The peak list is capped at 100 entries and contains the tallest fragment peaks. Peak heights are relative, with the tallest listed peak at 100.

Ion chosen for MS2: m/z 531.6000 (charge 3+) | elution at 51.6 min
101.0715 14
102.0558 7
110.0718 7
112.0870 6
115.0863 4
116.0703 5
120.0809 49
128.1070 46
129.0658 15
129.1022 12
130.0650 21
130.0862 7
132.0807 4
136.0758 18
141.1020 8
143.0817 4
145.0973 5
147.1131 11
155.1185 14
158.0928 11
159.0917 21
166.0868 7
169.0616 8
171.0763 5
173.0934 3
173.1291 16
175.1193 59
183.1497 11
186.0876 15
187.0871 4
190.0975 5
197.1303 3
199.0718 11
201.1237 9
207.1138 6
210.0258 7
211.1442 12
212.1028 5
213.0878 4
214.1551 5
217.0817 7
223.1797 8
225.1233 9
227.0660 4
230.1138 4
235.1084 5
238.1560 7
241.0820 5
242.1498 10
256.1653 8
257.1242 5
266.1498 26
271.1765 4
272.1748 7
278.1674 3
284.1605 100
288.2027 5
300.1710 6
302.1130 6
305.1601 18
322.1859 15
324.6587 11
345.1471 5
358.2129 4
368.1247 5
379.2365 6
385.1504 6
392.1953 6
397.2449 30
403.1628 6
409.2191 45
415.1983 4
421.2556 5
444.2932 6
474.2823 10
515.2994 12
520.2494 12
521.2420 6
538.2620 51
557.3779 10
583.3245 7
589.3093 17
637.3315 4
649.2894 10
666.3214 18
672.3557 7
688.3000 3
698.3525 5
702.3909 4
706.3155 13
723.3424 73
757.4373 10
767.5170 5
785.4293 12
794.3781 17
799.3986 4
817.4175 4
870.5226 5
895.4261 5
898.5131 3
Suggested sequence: [Acetyl]-LQIWDTAGQESFR - 0.90
PTMs: acetylation on the N-terminus
Molecular formula: C71H105N19O23
Calculated monoisotopic mass: 1591.7631 Da
Backbone bonds with an ion: 11 of 12
Observed mass: 1591.778 Da
Peak identities: 284.1605 b2 | 723.3424 y6 | 175.1193 y1 | 538.2620 y4 | 120.0809 immonium F | 128.1070 a1 | 409.2191 y3 | 397.2449 b3 | 266.1498 b2-H2O | 159.0917 immonium W | 666.3214 y5 | 305.1601 y2-NH3 | 794.3781 y7 | 129.0658 int AG | 186.0876 int GQ | 322.1859 y2 | 101.0715 immonium Q | 706.3155 y6-NH3 | 520.2494 y4-H2O | 199.0718 int DT-H2O | 158.0928 y1-NH3 | 324.6587 y5-H2O^2 | 242.1498 int QI | 649.2894 y5-NH3 | 256.1653 a2 | 102.0558 immonium E | 272.1748 int IW-CO | 217.0817 int DT | 583.3245 b4 | 300.1710 int IW | 379.2365 b3-H2O | 207.1138 int SF-CO | 385.1504 int WDT-H2O | 403.1628 int WDT | 392.1953 y3-NH3 | 112.0870 immonium R-NH3 | 302.1130 int WD | 212.1028 int TAG-H2O | 698.3525 b5 | 257.1242 int AGQ | 235.1084 int SF | 895.4261 y8 | 214.1551 int QI-CO | 145.0973 int TA-CO | 230.1138 int TAG | 415.1983 int IWD | 799.3986 b6 | 173.0934 int TA

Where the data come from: Sample from Homo sapiens. Experimental condition: material: ejaculated spermatozoa. Proteolytic enzyme: trypsin. The technique used to fragment the peptides was HCD.